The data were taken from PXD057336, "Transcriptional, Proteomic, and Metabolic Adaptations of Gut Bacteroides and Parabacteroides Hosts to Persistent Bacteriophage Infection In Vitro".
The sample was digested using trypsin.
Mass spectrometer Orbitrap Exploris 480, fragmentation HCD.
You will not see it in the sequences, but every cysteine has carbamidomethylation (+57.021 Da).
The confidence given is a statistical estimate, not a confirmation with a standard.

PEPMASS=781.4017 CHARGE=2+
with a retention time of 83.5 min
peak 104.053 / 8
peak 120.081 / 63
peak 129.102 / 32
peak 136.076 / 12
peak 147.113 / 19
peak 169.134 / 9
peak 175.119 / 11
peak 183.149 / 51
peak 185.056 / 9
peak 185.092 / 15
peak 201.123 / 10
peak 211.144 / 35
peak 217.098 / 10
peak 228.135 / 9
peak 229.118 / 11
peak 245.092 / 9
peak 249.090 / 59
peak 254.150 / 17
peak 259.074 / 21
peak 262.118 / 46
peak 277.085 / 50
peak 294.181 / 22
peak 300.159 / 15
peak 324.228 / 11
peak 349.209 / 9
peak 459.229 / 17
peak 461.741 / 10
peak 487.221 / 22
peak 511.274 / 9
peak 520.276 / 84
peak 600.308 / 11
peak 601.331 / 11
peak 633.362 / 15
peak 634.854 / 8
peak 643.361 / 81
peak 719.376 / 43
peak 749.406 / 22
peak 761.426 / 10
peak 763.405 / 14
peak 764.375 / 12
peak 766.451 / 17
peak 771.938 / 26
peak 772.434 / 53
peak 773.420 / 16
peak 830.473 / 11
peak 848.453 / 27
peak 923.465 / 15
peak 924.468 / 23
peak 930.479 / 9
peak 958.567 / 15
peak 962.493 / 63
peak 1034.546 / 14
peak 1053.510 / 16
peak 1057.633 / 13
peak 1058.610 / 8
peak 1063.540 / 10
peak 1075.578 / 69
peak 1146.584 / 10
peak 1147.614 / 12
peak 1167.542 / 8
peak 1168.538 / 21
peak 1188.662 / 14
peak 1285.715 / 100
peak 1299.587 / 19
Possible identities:
1) M(ox)EPIINSQLPEFK (prob. 50%)
2) M(ox)EPIINSQIPEFK (prob. 50%)
Mass alone cannot separate the I and L versions.
Peak annotations (first sequence):
mz,ion
1285.72,y11
520.28,y4
643.36,y11(2+)
1075.58,y9
120.08,imm. F
962.49,y8
249.09,a2
183.15,int(PI-CO)
277.09,b2
211.14,int(PI)
129.10,y1-H2O
848.45,y7
294.18,y2
487.22,b4
749.41,precursor-CH4SO(2+)
259.07,b2-H2O
147.11,y1
459.23,a4
633.36,y5
1188.66,y10
324.23,int(PII)
600.31,b5
761.43,y6
228.14,int(IN)
104.05,imm. M
634.85,y11-NH3(2+)
Probable second peptide in the scan: FNMDEGFPCLTTK (2+), giving b2 262.12, y3 349.21, y6 719.38, y8 923.47, y10 1167.54